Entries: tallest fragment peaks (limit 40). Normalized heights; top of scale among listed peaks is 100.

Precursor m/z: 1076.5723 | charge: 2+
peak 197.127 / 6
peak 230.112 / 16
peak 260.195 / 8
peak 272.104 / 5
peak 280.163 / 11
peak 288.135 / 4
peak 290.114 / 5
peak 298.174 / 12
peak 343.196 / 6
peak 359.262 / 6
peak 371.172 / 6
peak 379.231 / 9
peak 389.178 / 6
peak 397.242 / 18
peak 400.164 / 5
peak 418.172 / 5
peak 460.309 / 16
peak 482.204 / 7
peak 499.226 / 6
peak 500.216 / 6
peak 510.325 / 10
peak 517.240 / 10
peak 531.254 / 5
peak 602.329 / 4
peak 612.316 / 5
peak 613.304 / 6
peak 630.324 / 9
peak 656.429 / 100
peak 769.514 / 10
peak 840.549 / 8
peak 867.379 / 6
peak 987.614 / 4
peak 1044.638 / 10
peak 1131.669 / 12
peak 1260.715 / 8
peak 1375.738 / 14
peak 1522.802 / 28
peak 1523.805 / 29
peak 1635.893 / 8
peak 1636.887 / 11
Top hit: unknown
Precursor neutral mass: 2151.130 Da

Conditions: Protease used: trypsin. The instrument used was Q Exactive.